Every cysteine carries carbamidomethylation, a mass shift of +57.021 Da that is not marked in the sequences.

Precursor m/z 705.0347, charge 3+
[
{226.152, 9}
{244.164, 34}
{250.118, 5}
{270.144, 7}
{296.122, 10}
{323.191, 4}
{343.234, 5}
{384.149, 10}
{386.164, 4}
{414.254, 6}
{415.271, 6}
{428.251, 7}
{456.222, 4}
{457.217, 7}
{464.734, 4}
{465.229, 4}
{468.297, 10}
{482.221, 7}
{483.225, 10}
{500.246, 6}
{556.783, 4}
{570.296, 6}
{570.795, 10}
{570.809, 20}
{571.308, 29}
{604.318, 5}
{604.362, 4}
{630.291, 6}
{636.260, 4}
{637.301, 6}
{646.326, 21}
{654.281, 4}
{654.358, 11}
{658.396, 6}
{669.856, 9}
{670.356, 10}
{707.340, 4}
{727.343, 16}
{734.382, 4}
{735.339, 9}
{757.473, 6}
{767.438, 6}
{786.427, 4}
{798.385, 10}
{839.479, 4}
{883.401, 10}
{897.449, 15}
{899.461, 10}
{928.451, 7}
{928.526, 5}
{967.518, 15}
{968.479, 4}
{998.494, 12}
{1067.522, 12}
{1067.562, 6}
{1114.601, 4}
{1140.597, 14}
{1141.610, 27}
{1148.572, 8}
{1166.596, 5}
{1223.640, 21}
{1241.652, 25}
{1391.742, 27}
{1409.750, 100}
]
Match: AM[+15.9949]KGELPANAFEALDAHIAK, 0.90
Modifications: oxidation on M2; Chemical formula: C93H149N25O29S; Calculated monoisotopic mass: 2112.0674 Da; Precursor mass error: +7.0 ppm; Bond coverage: 7 of 19; Protein: Transketolase (CCNA_03735, A0A0H3CFS6); Position in protein: 321-340; Taxon: Caulobacter vibrioides; Observed mass: 2112.082 Da
Fragment ions:
m/z 468.297: y4
m/z 654.358: y6
m/z 767.438: y7
m/z 967.518: y9
m/z 1114.601: y10
m/z 734.382: y14²⁺
m/z 646.326: b6
m/z 928.451: b9
m/z 464.734: b9²⁺
m/z 500.246: b10²⁺
m/z 456.222: b9-NH3²⁺
m/z 883.401: b17-NH3²⁺

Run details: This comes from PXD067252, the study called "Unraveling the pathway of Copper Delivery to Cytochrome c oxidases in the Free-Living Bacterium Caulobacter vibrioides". The analysed material came from Caulobacter vibrioides NA1000. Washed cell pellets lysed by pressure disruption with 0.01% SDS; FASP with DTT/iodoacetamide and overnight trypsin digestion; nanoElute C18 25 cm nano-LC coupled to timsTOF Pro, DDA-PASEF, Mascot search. Conditions of this sample: strain: NA1000; material: whole cells. Proteins were proteolysed with trypsin. Instrument used: timsTOF Pro.